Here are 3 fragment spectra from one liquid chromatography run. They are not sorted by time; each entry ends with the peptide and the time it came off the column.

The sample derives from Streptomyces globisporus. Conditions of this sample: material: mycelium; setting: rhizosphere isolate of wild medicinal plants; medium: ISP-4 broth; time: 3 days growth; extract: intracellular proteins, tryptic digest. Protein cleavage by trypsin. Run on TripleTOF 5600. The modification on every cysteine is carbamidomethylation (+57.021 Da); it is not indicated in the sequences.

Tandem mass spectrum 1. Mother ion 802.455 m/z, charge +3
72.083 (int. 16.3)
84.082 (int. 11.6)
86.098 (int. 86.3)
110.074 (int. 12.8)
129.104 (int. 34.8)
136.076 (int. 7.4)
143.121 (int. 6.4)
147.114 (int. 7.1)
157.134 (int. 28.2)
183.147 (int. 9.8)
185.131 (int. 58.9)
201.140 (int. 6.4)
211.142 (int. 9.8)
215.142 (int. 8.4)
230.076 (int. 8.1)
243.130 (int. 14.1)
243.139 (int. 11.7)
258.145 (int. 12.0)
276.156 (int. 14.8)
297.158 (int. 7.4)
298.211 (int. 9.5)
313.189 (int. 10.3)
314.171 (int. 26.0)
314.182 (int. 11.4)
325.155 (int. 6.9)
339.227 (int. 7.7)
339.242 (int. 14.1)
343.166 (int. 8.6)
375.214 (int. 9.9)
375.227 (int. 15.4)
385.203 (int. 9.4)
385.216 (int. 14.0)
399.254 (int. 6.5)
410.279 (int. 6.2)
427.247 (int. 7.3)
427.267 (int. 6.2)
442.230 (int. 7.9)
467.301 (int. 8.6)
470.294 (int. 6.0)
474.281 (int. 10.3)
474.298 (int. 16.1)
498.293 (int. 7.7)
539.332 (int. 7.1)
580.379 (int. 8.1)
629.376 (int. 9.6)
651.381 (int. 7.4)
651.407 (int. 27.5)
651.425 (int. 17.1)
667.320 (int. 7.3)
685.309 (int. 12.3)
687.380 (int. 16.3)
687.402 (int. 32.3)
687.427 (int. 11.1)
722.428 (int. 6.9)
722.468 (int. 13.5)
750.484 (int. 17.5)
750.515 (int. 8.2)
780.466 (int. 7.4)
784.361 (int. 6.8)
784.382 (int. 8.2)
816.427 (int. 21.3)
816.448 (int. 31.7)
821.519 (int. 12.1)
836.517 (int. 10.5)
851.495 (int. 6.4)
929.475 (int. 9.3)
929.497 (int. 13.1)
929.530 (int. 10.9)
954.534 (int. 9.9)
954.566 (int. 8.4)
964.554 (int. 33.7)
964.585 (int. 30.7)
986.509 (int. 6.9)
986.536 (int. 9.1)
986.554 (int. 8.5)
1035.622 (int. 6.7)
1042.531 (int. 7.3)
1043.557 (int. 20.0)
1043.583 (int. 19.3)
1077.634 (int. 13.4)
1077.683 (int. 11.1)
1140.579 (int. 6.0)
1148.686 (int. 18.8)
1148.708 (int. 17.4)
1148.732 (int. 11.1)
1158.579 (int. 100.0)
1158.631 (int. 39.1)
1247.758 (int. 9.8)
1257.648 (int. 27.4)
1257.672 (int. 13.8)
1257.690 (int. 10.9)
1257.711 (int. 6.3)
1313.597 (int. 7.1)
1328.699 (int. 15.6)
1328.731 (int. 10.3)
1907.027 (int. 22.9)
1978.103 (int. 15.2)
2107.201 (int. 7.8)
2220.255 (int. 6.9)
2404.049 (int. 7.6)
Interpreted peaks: 147.114: y1 | 276.156: y2 | 375.227: y3 | 474.298: y4 | 687.402: y7 | 816.448: y8 | 929.530: y9 | 986.554: y10 | 1043.583: y11 | 1158.579: y12 | 1257.672: y13 | 1328.699: y14 | 954.534: y19^2 | 185.131: b2 | 298.211: b3 | 427.247: b4 | 498.293: b5 | 836.517: b8 | 964.585: b9 | 1077.683: b10 | 539.332: b10^2 | 1148.708: b11 | 1247.758: b12 | 129.104: y1-H2O | 258.145: y2-H2O | 1140.579: y12-H2O | 474.281: b9-NH3^2 | 157.134: a2 | 230.076: int N[+0.9840]GG | 313.189: int QIA | 314.171: int ALE | 339.242: int PLK | 410.279: int APLK | 467.301: int PLKQ | 580.379: int PLKQI | 651.425: int PLKQIA | 72.083: immonium V | 84.082: immonium K-NH3 | 86.098: immonium L/I
Peptide: LALEAPLKQIAVN[+0.9840]GGLEGGVVVEK 98%
Retention time: 36.7 min

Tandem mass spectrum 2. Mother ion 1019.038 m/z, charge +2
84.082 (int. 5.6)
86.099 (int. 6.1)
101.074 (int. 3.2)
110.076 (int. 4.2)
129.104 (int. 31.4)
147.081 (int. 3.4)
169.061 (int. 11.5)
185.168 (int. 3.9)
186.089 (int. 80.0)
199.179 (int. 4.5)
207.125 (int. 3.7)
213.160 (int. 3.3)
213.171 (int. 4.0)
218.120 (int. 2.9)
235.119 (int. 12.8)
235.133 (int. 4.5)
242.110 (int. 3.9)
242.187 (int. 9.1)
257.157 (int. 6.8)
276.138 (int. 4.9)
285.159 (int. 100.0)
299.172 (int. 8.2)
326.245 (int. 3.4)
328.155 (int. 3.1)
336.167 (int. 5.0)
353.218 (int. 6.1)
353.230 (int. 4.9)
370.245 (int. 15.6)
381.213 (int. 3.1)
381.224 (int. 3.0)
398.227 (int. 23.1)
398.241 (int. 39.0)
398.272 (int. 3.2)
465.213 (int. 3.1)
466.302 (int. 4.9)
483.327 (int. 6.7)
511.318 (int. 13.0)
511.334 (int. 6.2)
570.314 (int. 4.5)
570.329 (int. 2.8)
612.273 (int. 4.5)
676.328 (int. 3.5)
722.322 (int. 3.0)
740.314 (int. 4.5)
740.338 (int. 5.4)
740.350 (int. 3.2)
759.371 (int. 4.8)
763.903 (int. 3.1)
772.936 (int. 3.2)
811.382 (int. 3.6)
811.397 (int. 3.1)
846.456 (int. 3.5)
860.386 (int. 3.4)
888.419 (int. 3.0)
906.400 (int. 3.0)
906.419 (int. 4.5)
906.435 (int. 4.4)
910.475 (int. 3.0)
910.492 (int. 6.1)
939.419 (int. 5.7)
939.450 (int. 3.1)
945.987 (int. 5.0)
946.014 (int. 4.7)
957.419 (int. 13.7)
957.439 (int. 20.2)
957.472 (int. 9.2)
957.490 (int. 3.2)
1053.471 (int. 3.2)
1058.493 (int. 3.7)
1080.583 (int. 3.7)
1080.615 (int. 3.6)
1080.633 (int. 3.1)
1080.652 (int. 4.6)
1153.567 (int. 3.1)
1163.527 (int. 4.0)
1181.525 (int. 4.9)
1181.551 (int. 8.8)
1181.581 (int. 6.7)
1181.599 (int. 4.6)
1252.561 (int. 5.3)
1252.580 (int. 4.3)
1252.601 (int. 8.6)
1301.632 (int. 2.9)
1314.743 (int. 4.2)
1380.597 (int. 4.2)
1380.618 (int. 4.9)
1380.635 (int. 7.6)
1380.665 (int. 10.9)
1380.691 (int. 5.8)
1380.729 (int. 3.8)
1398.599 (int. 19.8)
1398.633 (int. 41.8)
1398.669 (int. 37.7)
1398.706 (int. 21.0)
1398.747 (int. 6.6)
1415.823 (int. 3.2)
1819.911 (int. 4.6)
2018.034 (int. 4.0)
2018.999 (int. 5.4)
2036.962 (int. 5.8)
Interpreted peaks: 860.386: y7 | 957.439: y8 | 1058.493: y9 | 1301.632: y12 | 1398.669: y13 | 186.089: b2 | 285.159: b3 | 398.241: b4 | 511.318: b5 | 1080.633: b11 | 1314.743: b13 | 1415.823: b14 | 772.936: b15^2 | 846.456: b16^2 | 910.492: b17^2 | 946.014: b18^2 | 939.419: y8-H2O | 1380.665: y13-H2O | 169.061: b2-NH3 | 381.213: b4-NH3 | 1398.747: b14-NH3 | 257.157: a3 | 370.245: a4 | 483.327: a5 | 207.125: int PH-CO | 213.160: int VI | 235.119: int PH | 242.187: int IK | 326.245: int VII | 336.167: int TPH | 465.213: int PHTE | 740.338: int PHTEFQ | 84.082: immonium K-NH3 | 86.099: immonium L/I
Peptide: GQVIIKPGSVTPHTEFQAQ 99%
Retention time: 24.7 min

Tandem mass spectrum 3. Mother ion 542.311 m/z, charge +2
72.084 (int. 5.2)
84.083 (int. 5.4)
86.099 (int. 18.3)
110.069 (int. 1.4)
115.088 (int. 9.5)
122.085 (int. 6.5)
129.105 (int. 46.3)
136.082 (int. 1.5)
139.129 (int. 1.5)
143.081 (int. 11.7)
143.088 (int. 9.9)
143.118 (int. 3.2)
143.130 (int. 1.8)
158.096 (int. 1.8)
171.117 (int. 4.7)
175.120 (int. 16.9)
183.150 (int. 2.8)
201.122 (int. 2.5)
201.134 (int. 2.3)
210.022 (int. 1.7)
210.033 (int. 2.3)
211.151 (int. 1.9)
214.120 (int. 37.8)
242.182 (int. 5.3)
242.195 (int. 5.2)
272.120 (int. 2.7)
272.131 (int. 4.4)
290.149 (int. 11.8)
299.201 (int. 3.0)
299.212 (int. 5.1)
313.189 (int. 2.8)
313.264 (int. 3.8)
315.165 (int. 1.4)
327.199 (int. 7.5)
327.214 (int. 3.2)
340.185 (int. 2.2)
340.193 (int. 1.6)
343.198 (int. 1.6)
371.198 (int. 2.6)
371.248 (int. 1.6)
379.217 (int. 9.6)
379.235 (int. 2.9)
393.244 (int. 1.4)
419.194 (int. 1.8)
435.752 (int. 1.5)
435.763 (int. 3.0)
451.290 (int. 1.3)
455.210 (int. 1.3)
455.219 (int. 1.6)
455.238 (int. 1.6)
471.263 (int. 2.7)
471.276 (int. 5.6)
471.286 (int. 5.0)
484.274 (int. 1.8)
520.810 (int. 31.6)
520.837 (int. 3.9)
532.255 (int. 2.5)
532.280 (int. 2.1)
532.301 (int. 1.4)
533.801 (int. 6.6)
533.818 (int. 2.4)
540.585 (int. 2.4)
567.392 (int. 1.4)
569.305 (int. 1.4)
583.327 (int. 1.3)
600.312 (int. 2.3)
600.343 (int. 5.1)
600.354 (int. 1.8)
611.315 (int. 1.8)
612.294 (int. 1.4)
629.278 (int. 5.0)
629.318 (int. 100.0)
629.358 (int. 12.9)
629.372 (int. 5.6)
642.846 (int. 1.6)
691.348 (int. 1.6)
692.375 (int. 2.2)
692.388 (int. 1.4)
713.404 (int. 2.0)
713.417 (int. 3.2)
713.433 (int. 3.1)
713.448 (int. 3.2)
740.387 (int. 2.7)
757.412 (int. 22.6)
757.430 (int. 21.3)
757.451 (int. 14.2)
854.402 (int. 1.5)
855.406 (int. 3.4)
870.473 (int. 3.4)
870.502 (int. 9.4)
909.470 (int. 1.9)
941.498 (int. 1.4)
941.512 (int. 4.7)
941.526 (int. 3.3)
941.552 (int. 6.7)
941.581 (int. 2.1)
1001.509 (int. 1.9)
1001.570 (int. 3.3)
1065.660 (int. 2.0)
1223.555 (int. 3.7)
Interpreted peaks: 175.120: y1 | 290.149: y2 | 419.194: y3 | 532.280: y4 | 629.318: y5 | 315.165: y5^2 | 757.412: y6 | 379.217: y6^2 | 870.502: y7 | 435.752: y7^2 | 941.552: y8 | 471.276: y8^2 | 143.081: b1 | 214.120: b2 | 327.199: b3 | 272.131: y2-H2O | 611.315: y5-H2O | 612.294: y5-NH3 | 740.387: y6-NH3 | 115.088: a1 | 299.212: a3 | 533.801: precursor-NH3^2 | 340.185: int PLE | 86.099: immonium L/I
Peptide: [+43.0058]-VAIKPLEDR 85%
Retention time: 23.8 min